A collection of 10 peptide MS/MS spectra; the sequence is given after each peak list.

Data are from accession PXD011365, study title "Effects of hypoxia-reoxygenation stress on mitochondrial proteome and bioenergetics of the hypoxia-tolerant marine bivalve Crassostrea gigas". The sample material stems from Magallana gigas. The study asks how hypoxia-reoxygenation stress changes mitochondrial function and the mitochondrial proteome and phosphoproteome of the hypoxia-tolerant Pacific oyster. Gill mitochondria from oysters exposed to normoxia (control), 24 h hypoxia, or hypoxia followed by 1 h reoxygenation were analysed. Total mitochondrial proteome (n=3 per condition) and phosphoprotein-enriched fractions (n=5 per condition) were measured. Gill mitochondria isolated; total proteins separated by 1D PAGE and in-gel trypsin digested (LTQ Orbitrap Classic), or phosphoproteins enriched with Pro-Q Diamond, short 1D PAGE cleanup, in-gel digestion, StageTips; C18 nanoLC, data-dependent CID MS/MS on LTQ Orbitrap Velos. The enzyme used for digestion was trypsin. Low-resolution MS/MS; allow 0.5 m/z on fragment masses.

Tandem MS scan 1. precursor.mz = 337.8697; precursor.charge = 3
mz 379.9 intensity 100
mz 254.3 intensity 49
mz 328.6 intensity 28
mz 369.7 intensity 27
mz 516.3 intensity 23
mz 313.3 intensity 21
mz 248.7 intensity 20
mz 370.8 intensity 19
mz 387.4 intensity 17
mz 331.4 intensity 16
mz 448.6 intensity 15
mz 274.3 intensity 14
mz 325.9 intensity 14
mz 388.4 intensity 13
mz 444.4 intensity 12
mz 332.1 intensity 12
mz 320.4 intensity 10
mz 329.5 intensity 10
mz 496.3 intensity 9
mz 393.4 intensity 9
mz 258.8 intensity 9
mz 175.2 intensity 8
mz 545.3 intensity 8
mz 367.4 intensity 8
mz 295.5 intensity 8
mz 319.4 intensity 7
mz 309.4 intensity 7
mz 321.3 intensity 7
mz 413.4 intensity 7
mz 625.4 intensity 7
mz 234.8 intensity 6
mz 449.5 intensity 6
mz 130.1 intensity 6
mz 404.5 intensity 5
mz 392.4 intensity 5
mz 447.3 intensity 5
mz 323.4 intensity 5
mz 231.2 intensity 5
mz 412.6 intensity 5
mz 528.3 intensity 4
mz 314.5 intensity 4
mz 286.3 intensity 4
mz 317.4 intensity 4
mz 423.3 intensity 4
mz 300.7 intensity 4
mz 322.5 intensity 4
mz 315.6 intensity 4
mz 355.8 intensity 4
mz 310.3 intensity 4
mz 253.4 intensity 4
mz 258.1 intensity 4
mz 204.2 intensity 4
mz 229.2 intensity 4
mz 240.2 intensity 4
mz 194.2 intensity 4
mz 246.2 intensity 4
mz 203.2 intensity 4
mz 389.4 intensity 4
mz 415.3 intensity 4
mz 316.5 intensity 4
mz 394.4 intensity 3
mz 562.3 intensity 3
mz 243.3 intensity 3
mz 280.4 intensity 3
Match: RPIEEIVR (prob. 0.99)
Modified residues: none; Formula: C44H78N14O13; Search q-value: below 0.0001
Assigned peaks: y1 175.2 | b4(2+) 248.7 | b2 254.3 | y4(2+) 258.8 | y2 274.3 | b5(2+) 313.3 | parent-18(3+) 332.1 | b3 367.4 | b6(2+) 369.7 | y6(2+) 379.9 | y3 387.4 | b4 496.3 | y4 516.3 | b5 625.4

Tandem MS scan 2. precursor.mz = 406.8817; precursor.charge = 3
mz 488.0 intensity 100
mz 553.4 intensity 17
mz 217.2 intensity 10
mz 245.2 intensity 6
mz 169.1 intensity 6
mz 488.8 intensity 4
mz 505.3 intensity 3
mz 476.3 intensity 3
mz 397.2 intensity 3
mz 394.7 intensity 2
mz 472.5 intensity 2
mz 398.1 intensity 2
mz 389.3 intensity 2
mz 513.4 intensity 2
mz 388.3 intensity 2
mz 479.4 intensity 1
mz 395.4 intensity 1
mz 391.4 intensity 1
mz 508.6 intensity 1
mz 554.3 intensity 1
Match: IMWDKIEQR (prob. 0.90)
Modified residues: none; Formula: C54H87N15O15S; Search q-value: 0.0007
Assigned peaks: a2 217.2 | b2 245.2 | y7(2+) 488.0 | y8(2+) 553.4

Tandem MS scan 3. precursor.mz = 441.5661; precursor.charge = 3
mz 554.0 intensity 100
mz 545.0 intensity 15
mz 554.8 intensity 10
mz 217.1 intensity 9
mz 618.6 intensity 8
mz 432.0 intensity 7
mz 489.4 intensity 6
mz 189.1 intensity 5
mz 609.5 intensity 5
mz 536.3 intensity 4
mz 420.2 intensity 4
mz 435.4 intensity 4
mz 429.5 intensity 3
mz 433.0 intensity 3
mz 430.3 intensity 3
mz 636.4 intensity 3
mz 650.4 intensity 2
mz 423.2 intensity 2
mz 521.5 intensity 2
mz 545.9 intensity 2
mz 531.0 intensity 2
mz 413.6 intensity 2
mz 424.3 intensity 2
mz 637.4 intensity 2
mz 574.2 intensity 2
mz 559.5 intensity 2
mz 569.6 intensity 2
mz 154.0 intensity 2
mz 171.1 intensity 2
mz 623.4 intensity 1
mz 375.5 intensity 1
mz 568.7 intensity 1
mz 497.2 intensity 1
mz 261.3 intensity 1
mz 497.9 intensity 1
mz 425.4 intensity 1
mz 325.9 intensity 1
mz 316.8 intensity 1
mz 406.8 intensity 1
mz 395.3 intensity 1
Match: SEEDIVEFVKK (prob. 0.99)
Modified residues: none; Formula: C59H95N13O21; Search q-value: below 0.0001
Assigned peaks: a2 189.1 | b2 217.1 | y7(2+) 432.0 | y8(2+) 489.4 | y4 521.5 | y9-18(2+) 545.0 | y9(2+) 554.0 | y10-18(2+) 609.5 | y10(2+) 618.6 | y5 650.4

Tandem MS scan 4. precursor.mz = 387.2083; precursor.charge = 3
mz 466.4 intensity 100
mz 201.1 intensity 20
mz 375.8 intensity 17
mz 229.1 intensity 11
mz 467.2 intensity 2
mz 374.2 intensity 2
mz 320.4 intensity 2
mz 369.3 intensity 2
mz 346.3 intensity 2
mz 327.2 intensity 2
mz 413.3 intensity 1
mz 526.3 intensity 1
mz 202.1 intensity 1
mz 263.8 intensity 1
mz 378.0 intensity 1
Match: DLYEIITHR (prob. 0.95); DIYEILTHR (prob. 0.05)
Modified residues: none; Formula: C52H82N14O16; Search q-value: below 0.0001
Assigned peaks under the best match: a2 201.1 | b2 229.1 | y5(2+) 320.4 | y6-18(2+) 375.8 | y7(2+) 466.4 | y4 526.3

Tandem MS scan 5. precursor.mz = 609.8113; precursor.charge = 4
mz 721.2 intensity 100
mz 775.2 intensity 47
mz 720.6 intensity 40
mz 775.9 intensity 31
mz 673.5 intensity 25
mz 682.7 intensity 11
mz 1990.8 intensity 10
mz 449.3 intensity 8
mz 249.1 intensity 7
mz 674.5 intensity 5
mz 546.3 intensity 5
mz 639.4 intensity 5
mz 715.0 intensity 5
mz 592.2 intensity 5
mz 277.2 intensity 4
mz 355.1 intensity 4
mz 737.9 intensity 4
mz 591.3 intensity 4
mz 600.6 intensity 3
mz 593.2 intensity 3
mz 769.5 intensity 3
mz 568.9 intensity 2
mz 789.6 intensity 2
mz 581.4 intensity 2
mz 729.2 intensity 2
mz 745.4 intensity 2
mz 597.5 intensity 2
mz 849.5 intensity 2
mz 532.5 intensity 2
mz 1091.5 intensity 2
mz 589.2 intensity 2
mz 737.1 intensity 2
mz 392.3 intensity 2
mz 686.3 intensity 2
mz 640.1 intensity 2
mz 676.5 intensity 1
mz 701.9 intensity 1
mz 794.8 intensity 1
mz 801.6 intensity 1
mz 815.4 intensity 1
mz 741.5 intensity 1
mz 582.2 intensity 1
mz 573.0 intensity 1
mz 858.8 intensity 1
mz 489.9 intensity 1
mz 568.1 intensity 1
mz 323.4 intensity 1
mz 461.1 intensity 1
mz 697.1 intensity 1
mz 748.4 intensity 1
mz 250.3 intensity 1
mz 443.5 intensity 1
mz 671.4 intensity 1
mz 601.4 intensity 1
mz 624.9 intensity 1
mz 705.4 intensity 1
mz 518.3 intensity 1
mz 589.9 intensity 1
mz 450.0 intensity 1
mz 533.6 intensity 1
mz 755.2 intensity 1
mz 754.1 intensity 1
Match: IYDEAEKIEPLTIFEHWFR (prob. 0.99)
Modified residues: none; Formula: C116H166N26O32; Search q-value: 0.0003
Assigned peaks: a2 249.1 | b2 277.2 | y10(3+) 449.3 | b9(2+) 546.3 | b5 592.2 | y15(3+) 639.4 | y10(2+) 673.5 | y16(3+) 682.7 | y17(3+) 720.6 | b6 721.2 | y11(2+) 737.9 | y18(3+) 775.2 | b9 1091.5

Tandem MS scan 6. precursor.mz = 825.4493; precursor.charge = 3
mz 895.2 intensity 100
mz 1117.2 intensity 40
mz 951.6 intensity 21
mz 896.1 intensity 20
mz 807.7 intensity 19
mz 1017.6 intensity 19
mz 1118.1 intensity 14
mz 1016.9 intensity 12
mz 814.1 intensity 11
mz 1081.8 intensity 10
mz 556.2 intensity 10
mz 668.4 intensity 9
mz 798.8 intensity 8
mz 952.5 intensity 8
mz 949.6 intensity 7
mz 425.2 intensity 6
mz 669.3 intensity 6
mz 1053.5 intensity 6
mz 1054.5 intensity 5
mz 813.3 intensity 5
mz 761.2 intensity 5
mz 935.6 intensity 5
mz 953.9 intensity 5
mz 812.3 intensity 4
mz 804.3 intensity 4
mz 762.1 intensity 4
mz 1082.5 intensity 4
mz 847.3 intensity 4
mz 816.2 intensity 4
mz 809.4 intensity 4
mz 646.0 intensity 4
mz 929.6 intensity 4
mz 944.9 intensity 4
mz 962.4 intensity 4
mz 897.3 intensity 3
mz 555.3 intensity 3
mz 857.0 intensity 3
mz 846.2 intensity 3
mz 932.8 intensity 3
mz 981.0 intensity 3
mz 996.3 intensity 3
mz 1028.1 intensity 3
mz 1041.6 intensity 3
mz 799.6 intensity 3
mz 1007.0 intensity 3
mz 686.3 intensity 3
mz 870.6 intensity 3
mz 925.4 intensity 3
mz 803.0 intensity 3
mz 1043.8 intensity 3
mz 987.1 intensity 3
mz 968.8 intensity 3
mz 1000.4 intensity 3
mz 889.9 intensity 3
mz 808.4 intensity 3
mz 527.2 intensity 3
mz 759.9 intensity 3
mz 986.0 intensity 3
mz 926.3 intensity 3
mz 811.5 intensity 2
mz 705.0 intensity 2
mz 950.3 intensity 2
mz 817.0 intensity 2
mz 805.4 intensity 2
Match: QIAEMLPGILNQLGAESFSSLKK (prob. 0.99)
Modified residues: none; Formula: C110H184N28O34S; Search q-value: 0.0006
Assigned peaks: b5-18 555.3 | b5-17 556.2 | b6-18 668.4 | b6 686.3 | y17(2+) 895.2 | y18(2+) 951.6 | y19(2+) 1016.9 | y10 1053.5 | y20(2+) 1081.8 | y21(2+) 1117.2

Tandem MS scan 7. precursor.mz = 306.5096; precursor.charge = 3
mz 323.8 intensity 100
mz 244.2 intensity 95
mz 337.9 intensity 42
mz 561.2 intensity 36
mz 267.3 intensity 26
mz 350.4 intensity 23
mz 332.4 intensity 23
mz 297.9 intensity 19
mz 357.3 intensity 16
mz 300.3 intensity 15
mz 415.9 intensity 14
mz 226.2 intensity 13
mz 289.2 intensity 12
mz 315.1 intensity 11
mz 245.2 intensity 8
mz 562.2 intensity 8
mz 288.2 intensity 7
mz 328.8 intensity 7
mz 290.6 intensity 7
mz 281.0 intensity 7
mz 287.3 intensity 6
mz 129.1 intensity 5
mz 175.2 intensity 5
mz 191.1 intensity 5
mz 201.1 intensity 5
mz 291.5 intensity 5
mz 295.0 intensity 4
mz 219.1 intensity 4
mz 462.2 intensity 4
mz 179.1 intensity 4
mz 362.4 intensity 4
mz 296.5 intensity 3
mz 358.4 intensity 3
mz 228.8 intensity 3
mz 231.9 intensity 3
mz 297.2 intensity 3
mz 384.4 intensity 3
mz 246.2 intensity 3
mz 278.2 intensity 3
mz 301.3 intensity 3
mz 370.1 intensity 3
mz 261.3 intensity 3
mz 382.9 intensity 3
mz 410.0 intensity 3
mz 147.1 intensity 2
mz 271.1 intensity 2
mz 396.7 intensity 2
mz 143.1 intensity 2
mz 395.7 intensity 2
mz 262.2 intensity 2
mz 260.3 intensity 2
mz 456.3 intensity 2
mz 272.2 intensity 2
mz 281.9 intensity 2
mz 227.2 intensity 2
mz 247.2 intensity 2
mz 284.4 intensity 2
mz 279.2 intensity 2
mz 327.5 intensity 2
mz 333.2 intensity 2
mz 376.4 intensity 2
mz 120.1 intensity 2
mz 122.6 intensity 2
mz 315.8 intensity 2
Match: SMKDVLPK (prob. 0.99)
Modified residues: none; Formula: C40H72N10O12S; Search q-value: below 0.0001
Assigned peaks: y1 147.1 | b2 219.1 | y2-18 226.2 | y2 244.2 | b6(2+) 337.9 | y6(2+) 350.4 | y3 357.3 | y3 isotope 358.4 | y7(2+) 415.9 | y4 456.3 | b4 462.2 | b5 561.2 | b5 isotope 562.2

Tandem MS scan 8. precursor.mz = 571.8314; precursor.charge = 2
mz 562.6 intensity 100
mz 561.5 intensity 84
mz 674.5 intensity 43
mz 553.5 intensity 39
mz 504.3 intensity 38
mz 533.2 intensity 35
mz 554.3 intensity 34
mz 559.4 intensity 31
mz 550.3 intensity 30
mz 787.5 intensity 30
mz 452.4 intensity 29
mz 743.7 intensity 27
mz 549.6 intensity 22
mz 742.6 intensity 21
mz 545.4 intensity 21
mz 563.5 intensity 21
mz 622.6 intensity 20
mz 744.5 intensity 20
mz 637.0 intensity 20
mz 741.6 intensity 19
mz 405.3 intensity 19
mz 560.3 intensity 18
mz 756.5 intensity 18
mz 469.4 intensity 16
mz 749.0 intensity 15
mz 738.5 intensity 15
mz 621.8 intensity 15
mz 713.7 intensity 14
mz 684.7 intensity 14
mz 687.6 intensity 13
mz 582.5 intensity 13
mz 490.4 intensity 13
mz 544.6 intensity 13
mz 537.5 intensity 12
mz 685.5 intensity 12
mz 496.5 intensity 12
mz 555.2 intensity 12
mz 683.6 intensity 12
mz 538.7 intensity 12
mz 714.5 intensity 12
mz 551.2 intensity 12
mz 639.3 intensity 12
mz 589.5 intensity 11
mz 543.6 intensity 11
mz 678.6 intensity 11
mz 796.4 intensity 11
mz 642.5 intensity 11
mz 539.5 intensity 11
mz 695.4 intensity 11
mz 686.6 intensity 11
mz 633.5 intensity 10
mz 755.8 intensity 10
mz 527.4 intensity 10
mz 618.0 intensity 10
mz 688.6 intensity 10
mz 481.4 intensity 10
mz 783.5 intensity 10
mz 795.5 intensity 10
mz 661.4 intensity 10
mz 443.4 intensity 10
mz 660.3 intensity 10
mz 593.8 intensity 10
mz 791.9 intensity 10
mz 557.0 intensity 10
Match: GNALLIGVGGSGK (prob. 0.99)
Modified residues: none; Formula: C49H87N15O16; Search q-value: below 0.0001
Assigned peaks: y5 405.3 | b5-17 452.4 | b5 469.4 | y6 504.3 | y7 561.5 | parent-18(2+) 562.6 | b6 582.5 | y8 674.5 | b8 738.5 | y9 787.5 | b9 795.5

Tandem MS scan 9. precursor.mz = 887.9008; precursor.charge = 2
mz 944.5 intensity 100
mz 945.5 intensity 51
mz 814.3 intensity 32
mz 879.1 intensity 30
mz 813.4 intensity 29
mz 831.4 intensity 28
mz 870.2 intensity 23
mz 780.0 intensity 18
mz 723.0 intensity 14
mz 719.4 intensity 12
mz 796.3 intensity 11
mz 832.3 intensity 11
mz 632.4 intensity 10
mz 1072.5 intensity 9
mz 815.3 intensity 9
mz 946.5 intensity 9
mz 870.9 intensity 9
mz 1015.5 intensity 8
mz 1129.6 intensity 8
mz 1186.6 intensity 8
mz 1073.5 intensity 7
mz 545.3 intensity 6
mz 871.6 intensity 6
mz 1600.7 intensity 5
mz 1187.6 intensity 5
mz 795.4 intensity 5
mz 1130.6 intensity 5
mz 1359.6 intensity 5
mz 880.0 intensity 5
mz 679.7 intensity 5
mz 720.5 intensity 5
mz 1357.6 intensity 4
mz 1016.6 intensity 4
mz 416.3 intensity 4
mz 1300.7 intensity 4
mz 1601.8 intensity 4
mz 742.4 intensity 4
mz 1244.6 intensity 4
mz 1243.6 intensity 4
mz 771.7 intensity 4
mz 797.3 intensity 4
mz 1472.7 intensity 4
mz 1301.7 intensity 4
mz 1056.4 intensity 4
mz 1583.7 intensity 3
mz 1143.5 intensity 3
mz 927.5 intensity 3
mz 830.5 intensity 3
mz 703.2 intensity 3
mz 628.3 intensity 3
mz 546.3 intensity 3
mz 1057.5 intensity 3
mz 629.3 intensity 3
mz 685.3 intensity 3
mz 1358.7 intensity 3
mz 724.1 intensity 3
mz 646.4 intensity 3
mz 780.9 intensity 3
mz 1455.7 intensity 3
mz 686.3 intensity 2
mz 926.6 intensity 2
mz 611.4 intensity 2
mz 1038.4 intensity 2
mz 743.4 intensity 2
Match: DTNSGGGGGGAPQSSELQR (prob. 0.99)
Modified residues: none; Formula: C68H111N25O31; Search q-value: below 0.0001
Assigned peaks: y3 416.3 | y4 545.3 | y4 isotope 546.3 | b8-18 628.3 | y5 632.4 | b8 646.4 | b9-18 685.3 | b9 703.2 | y6 719.4 | y6 isotope 720.5 | y16(2+) 723.0 | b10-18 742.4 | y17(2+) 780.0 | b11-18 813.4 | b11-17 814.3 | b11-17 isotope 815.3 | b11 831.4 | b11 isotope 832.3 | parent-18(2+) 879.1 | y8-17 927.5 | y8 944.5 | y8 isotope 945.5 | y9 1015.5 | y9 isotope 1016.6 | b13-18 1038.4 | b13 1056.4 | b13 isotope 1057.5 | y10 1072.5 | y10 isotope 1073.5 | y11 1129.6 | y11 isotope 1130.6 | b14 1143.5 | y12 1186.6 | y12 isotope 1187.6 | y13 1243.6 | y14 1300.7 | y14 isotope 1301.7 | y15 1357.6 | y15 isotope 1358.7 | b16 1359.6 | b17-17 1455.7 | b17 1472.7 | b18-17 1583.7 | b18 1600.7 | b18 isotope 1601.8

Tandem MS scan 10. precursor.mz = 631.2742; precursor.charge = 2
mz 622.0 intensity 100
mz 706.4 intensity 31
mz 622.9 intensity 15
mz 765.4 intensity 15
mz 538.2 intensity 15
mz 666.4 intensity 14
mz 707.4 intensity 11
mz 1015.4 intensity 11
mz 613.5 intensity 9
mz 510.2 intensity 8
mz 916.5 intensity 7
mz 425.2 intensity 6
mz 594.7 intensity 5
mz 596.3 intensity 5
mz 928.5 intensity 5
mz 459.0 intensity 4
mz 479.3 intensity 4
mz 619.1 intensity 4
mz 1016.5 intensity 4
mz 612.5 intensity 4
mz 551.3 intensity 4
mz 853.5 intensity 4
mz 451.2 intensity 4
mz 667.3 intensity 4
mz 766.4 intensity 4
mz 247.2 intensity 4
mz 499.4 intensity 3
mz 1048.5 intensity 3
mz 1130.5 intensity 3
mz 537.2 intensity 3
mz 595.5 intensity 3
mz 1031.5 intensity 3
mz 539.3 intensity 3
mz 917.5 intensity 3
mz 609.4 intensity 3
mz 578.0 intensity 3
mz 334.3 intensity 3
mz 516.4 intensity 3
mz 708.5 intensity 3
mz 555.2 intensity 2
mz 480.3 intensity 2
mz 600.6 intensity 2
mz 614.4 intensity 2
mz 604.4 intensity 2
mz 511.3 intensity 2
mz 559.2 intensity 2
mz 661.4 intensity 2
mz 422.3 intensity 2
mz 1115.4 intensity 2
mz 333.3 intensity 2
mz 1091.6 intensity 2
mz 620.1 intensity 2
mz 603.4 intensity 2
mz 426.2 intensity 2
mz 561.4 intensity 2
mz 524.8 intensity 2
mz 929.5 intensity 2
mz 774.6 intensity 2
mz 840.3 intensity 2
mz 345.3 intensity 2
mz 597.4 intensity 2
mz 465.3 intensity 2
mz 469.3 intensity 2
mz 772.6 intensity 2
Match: MDSYVDEFQK (prob. 0.99)
Modified residues: none; Formula: C55H80N12O20S; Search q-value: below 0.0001
Assigned peaks: b2 247.2 | y3 422.3 | b4-18 479.3 | y4 551.3 | b5 596.3 | b5 isotope 597.4 | parent-18(2+) 622.0 | y5 666.4 | y5 isotope 667.3 | y6 765.4 | y6 isotope 766.4 | y7 928.5 | y7 isotope 929.5 | y8 1015.4 | y8 isotope 1016.5 | b9 1115.4 | y9 1130.5